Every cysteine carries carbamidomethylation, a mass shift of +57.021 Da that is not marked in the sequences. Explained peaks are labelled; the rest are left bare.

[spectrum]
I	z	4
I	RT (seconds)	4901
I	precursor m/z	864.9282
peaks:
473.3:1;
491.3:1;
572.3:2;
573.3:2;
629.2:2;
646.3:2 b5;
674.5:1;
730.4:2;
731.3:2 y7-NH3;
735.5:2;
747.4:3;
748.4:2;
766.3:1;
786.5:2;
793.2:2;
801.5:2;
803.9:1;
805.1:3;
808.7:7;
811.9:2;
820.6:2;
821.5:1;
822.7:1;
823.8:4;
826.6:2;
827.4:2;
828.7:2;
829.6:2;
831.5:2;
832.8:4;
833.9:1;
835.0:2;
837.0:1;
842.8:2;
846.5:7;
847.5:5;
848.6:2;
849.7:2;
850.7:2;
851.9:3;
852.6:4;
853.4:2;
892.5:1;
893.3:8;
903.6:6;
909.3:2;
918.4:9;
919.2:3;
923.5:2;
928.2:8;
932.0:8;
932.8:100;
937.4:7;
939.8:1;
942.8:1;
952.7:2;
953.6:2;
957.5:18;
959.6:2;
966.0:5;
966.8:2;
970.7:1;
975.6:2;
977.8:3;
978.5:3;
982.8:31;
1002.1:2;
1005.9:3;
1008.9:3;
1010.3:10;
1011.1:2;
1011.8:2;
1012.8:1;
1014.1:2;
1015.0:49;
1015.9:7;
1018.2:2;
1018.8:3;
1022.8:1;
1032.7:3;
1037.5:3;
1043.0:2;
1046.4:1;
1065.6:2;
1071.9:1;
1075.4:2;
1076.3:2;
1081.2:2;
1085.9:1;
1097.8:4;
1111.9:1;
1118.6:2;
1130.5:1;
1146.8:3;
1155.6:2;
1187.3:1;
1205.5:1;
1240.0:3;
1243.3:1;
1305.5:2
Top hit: KKFLEADIGITGCNFAIADTGSVSLVTNEGN[Deamidated]GR with an M+1 precursor
Assignment confidence: low, 60%
Also possible: KKFLEADIGITGCNFAIADTGSVSLVTN[Deamidated]EGNGR with an M+1 precursor (very low, 10%)
Observed mass: 3455.684 Da (M+1 peak)

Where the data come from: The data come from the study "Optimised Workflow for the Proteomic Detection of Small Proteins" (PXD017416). Sample from Bacillus subtilis subsp. subtilis str. 168. Cells sonicated; optional small-protein enrichment on 8.5 nm pore styrene-divinylbenzene resin; TCEP/iodoacetamide; digestion with trypsin, Lys-C or Arg-C (RapiGest in main experiment); C18 tips; nanoLC C18 20 cm; top20 CID on Orbitrap Elite or top10 HCD on Q Exactive. The peptides come from proteins digested with trypsin. Precursor fragmentation: CID. Fragment tolerance: 0.5 m/z.